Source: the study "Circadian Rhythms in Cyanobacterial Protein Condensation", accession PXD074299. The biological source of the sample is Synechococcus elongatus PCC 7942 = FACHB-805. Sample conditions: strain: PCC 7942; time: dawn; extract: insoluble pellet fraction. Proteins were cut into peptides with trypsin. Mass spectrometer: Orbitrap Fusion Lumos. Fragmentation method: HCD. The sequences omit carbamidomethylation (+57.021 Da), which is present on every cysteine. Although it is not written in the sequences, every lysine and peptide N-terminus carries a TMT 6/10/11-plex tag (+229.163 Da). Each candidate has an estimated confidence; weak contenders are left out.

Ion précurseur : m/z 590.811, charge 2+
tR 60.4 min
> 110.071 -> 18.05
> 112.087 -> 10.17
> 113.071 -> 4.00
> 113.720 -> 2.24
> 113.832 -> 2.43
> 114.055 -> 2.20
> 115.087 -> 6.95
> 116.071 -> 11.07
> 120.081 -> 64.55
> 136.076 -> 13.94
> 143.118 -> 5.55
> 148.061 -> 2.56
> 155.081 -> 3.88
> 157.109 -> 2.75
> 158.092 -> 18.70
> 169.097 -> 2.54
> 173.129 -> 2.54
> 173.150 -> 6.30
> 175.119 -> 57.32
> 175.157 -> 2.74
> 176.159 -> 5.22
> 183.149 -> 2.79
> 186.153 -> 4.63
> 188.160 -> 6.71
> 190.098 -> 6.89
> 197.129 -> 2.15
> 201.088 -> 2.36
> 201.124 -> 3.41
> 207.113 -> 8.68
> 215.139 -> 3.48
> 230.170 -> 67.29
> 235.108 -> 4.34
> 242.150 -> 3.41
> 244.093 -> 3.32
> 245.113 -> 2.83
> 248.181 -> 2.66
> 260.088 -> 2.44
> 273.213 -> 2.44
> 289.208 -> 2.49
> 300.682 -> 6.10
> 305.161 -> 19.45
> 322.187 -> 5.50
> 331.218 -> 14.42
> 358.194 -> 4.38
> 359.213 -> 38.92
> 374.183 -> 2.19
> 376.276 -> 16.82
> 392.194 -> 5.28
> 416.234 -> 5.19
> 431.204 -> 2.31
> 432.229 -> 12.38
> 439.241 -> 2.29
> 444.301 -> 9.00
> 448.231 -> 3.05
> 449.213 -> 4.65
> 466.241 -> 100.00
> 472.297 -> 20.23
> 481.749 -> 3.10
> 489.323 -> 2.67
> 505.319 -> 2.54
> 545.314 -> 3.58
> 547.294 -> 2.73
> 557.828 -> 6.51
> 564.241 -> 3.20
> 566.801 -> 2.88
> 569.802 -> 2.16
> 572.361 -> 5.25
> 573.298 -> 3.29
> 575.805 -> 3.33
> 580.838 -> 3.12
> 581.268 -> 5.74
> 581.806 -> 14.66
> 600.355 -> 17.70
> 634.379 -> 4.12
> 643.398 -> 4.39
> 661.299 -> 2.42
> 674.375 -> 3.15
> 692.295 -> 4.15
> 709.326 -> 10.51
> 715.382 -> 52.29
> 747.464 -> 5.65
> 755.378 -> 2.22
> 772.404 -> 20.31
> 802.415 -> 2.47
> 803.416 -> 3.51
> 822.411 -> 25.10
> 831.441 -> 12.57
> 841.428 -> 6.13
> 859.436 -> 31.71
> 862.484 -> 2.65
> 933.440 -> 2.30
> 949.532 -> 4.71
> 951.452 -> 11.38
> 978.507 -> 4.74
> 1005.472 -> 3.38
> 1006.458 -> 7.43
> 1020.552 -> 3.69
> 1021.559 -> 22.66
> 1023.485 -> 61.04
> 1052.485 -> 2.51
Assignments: 175.119 y(1), 322.187 y(2), 466.241 y(4), 581.268 y(5), 709.326 y(6), 822.411 y(7), 359.213 b(1), 472.297 b(2), 600.355 b(3), 715.382 b(4), 772.404 b(5), 859.436 b(6), 157.109 y(1)-H2O, 158.092 y(1)-NH3, 305.161 y(2)-NH3, 392.194 y(3)-NH3, 448.231 y(4)-H2O, 449.213 y(4)-NH3, 564.241 y(5)-NH3, 692.295 y(6)-NH3, 755.378 b(5)-NH3, 841.428 b(6)-H2O, 331.218 a(1), 444.301 a(2), 572.361 a(3), 831.441 a(6), 581.806 prec-H2O++, 207.113 internal-SF-CO, 235.108 internal-SF, 242.150 internal-IQ, 244.093 internal-QD, 260.088 internal-DGS, 112.087 imm(R-NH3), 120.081 imm(F), 230.170 cleaved tag
Assignment: EIQDGSFR
Posterior probability: 99%
Not ruled out: none in contention
PTMs: only the fixed ones | Monoisotopic mass: 1179.6087 Da | Share of listed intensity explained: 64% | Bonds covered: 7 of 7 | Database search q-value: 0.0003 | Protein match: Uncharacterized protein (Synpcc7942_0293, Q31RJ4) | Precursor neutral mass: 1179.607 Da | Residues whose order the peaks leave open: none